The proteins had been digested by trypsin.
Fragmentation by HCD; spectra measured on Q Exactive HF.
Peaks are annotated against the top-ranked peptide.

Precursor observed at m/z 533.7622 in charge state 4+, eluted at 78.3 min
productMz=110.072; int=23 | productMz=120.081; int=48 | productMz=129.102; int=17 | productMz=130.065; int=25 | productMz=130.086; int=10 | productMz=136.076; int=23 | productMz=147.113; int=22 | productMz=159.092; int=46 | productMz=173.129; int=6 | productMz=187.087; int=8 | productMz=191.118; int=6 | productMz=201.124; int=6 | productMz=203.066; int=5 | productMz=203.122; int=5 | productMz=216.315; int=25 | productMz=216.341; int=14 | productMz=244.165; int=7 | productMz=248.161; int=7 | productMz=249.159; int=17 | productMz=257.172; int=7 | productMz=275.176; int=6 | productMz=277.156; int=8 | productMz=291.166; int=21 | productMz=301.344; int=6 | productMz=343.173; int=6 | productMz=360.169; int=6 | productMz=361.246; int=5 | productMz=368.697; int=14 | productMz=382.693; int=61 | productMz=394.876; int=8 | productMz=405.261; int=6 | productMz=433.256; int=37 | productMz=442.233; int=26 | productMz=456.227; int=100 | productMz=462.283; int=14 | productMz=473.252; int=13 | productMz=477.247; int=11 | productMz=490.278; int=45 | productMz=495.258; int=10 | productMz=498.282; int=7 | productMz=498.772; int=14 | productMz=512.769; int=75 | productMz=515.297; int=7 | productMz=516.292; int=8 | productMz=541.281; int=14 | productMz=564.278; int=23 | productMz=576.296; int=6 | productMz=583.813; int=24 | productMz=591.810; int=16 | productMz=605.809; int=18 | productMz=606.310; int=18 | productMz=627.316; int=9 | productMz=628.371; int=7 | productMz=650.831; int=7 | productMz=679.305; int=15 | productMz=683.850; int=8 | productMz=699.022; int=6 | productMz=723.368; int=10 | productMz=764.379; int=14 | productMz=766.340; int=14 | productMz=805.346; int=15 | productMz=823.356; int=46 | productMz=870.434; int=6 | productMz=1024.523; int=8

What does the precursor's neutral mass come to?
2131.020 Da, i.e. (m/z − 1.00728) × 4.

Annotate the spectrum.
y1 +K at 147.113; y3 +GS at 291.166; y4 +W at 477.247; y5 +S at 564.278; y6 +D at 679.305; y7 +S at 766.340; y8 +G at 823.356; b3 +RAD at 343.173; b6 +QVG at 627.316; b7 +H at 764.379; b7^2 at 382.693; b8^2 +F at 456.227; b9 +L at 1024.523; b9^2 at 512.769; b10^2 +W at 605.809; b12^2 +VG at 683.850; y1-H2O at 129.102; y1-NH3 at 130.086; y8-H2O at 805.346; int SD at 203.066; imm. H at 110.072; imm. F at 120.081; imm. W at 159.092; b10^2+i at 606.310

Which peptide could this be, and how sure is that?
RADQVGHFLWVGSDSWGSK
ID confidence: near certain
Close rivals: none close
Another precursor seems to contribute: GRISTLTFFNVSEK, 3+, precursor 533.62. Ions: b5 at 515.297; y5 at 576.296; y6 at 723.368; y7 at 870.434